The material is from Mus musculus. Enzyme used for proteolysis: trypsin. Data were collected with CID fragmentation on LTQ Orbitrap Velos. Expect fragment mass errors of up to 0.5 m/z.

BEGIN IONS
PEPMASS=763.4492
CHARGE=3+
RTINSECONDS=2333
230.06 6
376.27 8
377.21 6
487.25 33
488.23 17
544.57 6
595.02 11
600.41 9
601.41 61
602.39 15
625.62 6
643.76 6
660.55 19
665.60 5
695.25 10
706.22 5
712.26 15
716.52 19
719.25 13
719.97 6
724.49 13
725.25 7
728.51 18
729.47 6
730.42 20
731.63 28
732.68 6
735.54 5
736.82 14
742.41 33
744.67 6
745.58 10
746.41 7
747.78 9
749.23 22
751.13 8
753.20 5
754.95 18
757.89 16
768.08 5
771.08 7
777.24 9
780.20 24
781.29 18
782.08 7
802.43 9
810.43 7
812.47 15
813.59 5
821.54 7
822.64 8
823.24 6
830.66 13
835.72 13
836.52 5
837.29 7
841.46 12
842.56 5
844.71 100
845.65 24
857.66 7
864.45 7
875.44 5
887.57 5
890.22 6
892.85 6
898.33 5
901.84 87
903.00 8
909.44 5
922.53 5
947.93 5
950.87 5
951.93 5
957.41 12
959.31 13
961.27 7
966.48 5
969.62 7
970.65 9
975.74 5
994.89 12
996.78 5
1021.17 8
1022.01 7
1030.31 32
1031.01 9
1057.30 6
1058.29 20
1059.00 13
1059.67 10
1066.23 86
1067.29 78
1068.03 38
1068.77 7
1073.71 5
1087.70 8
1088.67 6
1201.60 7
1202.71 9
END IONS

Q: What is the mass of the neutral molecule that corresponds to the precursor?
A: 2287.326 Da [(m/z − 1.00728) × 3].

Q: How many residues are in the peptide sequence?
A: 14 residues.

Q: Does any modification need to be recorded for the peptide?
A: Yes, the peptide has a TMT 6/10/11-plex tag on the N-terminus, a TMT 6/10/11-plex tag on K10 and a TMT 6/10/11-plex tag on K14.

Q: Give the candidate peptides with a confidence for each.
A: (tmt)-AADLQIQMTK(tmt)EPQK(tmt)
Match confidence: near certain

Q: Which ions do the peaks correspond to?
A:
* 376.27 = y1
* 487.25 = b3
* 595.02 = y6²⁺
* 600.41 = b4
* 601.41 = y3
* 602.39 = y3 isotope
* 660.55 = y7²⁺
* 724.49 = y8²⁺
* 728.51 = b5
* 729.47 = b5 isotope
* 730.42 = y4
* 780.20 = b10²⁺
* 841.46 = b6
* 842.56 = b6 isotope
* 844.71 = b11²⁺
* 901.84 = y11²⁺
* 957.41 = b13²⁺
* 959.31 = y12²⁺
* 969.62 = b7
* 994.89 = y13²⁺
* 1087.70 = y5
* 1088.67 = y5 isotope
* 1201.60 = b9

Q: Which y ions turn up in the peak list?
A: y1, y3, y4, y5, y6, y7, y8, y11, y12 and y13.

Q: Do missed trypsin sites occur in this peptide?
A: 1: after K10.